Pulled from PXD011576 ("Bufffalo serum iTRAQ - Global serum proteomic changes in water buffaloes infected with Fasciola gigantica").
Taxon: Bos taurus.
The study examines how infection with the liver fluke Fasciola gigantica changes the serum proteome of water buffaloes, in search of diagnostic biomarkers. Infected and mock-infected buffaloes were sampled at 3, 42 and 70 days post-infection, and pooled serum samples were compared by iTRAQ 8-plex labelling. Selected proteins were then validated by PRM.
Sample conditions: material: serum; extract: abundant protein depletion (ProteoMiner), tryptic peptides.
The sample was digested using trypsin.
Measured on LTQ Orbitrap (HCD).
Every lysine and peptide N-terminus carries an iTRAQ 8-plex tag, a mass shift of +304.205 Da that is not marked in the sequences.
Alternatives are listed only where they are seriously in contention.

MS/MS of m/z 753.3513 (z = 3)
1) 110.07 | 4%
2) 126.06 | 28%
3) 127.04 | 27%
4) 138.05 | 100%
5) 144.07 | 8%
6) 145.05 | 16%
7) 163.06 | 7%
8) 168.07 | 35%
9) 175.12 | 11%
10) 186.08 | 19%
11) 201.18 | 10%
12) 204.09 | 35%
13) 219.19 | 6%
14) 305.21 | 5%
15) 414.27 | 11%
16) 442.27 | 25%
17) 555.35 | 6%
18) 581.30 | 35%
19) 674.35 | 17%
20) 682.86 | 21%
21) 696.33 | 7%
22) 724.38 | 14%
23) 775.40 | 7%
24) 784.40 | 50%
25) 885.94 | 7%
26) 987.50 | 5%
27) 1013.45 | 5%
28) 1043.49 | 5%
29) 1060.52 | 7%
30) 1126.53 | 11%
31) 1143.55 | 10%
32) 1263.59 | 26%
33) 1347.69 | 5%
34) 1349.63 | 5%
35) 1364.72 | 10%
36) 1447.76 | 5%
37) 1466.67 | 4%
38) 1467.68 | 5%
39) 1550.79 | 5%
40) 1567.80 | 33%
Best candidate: HLN[Glycan:HexNAc2Hex3]DTFSAR selected as M+1
Assignment confidence: 0.90
PTMs: an N-glycan of composition HexNAc2Hex3 on N3; Theoretical neutral mass: 2256.0323 Da; Explained intensity: 64%; Bonds covered: 5 of 8
Ions assigned: Imm-H (110.07), oxonium HexNAc fragment (138.05), oxonium HexNAc fragment (144.07), oxonium HexNAc-2H2O (168.07), y1 (175.12), oxonium HexNAc-H2O (186.08), oxonium HexNAc (204.09), a1 (414.27), b1 (442.27), b2 (555.35), y5 (581.30), Y0++ (682.86), y6 (696.33), Y1++ (784.40), Y2++ (885.94), Y0 (1364.72), Y1 (1567.80)